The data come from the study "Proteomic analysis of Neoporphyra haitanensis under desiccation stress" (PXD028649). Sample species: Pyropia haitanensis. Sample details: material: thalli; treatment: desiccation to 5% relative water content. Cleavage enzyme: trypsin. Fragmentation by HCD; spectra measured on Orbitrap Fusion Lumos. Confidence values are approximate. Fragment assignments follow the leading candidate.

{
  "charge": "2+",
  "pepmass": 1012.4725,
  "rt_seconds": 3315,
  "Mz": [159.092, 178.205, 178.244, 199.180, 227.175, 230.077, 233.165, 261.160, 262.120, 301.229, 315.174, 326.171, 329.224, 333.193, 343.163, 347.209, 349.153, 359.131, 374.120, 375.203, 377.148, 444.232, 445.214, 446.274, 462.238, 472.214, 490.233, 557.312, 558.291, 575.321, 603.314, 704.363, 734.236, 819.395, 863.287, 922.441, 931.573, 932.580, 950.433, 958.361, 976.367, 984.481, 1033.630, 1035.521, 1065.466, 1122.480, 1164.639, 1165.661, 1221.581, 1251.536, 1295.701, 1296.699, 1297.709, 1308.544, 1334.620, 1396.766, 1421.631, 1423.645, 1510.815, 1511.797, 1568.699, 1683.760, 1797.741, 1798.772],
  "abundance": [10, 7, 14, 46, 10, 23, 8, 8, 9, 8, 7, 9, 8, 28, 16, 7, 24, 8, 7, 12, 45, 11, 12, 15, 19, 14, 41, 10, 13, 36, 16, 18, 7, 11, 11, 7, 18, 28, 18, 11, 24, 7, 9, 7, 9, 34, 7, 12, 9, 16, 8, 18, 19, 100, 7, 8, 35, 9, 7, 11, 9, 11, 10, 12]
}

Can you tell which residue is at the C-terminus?
Lysine, i.e. K.

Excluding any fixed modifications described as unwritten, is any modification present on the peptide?
No modification to report.

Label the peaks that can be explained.
333.193 y2 +WK | 446.274 y3 +L | 575.321 y4 +E | 704.363 y5 +E | 819.395 y6 +D | 950.433 y7 +M | 1065.466 y8 +D | 1122.480 y9 +G | 1251.536 y10 +E | 1308.544 y11 +G | 1421.631 y12 +I | 1568.699 y13 +F | 227.175 b2 +LI | 603.314 b6 | 557.312 y4-H2O | 558.291 y4-NH3 | 199.180 a2 | 230.077 DGG internal | 233.165 FI-CO internal | 261.160 FI internal | 262.120 GGF internal | 343.163 IDGG internal | 374.120 DEE internal | 375.203 GGFI internal | 377.148 DGGF internal | 159.092 imm W

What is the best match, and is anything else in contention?
LIDGGFIGEGDMDEELWK
Chance of being right: 99%

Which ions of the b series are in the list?
b2 and b6.

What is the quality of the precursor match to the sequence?
The expected m/z is 1012.4695, making the error +3.0 ppm.

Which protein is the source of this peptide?
Sulfate adenylyltransferase (atps, Q60FC6, Pyropia yezoensis), residues 253 to 270 (shared; other genes: 1).